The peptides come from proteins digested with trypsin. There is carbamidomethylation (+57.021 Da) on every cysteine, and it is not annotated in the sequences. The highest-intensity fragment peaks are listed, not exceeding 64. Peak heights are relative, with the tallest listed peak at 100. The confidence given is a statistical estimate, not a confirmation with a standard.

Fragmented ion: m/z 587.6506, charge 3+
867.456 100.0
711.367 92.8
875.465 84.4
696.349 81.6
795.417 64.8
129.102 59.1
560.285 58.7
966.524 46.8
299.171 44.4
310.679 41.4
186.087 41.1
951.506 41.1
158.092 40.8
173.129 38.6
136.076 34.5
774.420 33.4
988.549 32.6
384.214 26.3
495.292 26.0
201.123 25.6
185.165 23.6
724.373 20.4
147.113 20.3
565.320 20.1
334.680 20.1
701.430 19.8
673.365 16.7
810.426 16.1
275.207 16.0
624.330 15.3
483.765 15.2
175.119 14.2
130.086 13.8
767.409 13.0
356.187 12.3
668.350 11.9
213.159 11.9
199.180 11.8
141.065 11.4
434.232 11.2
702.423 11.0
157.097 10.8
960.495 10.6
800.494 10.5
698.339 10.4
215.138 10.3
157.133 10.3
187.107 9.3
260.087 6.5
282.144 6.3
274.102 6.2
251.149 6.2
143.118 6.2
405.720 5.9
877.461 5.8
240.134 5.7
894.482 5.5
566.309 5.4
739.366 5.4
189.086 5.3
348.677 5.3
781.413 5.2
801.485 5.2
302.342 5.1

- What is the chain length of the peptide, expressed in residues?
  The peptide has 16 residues.

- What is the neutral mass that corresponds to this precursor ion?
  Take the m/z, subtract 1.00728, multiply what remains by 3, and you get 1759.930 Da.

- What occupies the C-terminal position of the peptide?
  Lysine, symbol K.

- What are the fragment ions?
  129.102 = y1-H2O; 130.086 = y1-NH3; 136.076 = imm. Y; 147.113 = y1; 157.097 = internal VG; 173.129 = a2; 187.107 = internal VS; 201.123 = b2; 251.149 = internal IH; 274.102 = internal SEG; 275.207 = y2; 348.677 = b6^2; 356.187 = y6^2; 405.720 = y7^2; 434.232 = y8^2; 483.765 = y9^2; 495.292 = y4; 624.330 = y5; 668.350 = a6; 696.349 = b6; 711.367 = y6; 724.373 = y13^2; 795.417 = b7; 810.426 = y7; 867.456 = y8; 877.461 = b8-NH3; 894.482 = b8; 951.506 = b9; 966.524 = y9

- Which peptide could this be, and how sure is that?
  SLIHNMVVGVSEGYKK
Est. probability: 0.99